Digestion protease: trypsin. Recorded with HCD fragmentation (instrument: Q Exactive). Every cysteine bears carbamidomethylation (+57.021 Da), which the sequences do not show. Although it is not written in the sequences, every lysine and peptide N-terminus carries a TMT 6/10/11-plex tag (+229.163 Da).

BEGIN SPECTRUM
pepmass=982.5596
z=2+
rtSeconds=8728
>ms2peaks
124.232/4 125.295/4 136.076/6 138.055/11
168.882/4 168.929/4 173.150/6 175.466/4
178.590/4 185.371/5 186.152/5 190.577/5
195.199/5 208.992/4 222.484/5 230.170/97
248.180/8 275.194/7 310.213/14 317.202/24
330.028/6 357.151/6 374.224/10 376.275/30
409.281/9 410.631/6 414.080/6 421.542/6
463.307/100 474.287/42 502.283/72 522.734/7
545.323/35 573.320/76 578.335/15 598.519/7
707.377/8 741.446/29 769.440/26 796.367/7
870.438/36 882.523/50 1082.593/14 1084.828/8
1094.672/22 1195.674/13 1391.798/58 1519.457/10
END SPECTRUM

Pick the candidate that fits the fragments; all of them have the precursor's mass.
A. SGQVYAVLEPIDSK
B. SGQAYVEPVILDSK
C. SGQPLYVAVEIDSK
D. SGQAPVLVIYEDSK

Answer: D, SGQAPVLVIYEDSK.

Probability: 0.99
Annotated peaks:
  136.076 imm(Y)
  230.170 tag ion
  310.213 int. PVL
  317.202 b1+
  374.224 b2+
  376.275 y1+
  409.281 int. PVLV
  463.307 y2+
  474.287 a3+
  502.283 b3+
  545.323 a4+
  573.320 b4+
  578.335 y3+
  707.377 y4+
  741.446 a6+
  769.440 b6+
  870.438 y5+
  882.523 b7+
  1082.593 y7+
  1094.672 b9+
  1195.674 y8+
  1391.798 y10+